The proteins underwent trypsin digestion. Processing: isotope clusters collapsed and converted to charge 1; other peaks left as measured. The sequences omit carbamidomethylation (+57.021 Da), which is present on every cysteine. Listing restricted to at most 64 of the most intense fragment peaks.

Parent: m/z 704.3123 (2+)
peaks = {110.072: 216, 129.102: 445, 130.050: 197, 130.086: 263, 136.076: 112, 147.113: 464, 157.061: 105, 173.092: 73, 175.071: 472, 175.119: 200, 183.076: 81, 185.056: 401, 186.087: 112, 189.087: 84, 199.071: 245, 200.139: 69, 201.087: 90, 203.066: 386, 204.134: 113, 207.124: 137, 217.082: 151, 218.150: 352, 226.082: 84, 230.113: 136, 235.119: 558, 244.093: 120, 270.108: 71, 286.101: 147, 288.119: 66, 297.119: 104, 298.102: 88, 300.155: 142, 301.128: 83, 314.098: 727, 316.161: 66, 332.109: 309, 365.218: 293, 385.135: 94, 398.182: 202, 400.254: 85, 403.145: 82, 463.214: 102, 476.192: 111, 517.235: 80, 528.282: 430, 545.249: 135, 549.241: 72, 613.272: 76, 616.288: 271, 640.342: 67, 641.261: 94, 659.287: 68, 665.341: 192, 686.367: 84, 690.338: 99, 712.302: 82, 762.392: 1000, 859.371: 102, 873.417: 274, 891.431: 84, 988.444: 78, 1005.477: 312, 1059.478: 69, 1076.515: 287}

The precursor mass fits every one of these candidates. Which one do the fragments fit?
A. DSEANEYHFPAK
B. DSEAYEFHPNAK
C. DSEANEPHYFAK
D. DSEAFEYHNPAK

Candidate C. For the b and y ions, the match counts are 9 for A, 7 for B, 12 for C and 7 for D.

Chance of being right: 0.99
Matched peaks: 110.072 is H immonium | 129.102 is y1-H2O | 130.086 is y1-NH3 | 136.076 is Y immonium | 147.113 is y1 | 173.092 is int(EA-CO) | 175.071 is a2 | 183.076 is int(EA-H2O) | 185.056 is b2-H2O | 186.087 is int(AN) | 189.087 is int(SE-CO) | 199.071 is int(SE-H2O) | 200.139 is y2-H2O | 201.087 is int(EA) | 203.066 is b2 | 207.124 is int(PH-CO) | 217.082 is int(SE) | 218.150 is y2 | 226.082 is int(NE-H2O) | 235.119 is int(PH) | 244.093 is int(NE) | 270.108 is int(SEA-H2O) | 288.119 is int(SEA) | 301.128 is int(HY) | 314.098 is b3-H2O | 332.109 is b3 | 365.218 is y3 | 385.135 is b4-H2O | 398.182 is int(PHY) | 403.145 is b4 | 528.282 is y4 | 545.249 is int(PHYF) | 616.288 is int(PHYFA) | 665.341 is y5 | 762.392 is y6 | 873.417 is y7-H2O | 891.431 is y7 | 988.444 is y8-NH3 | 1005.477 is y8 | 1059.478 is y9-NH3 | 1076.515 is y9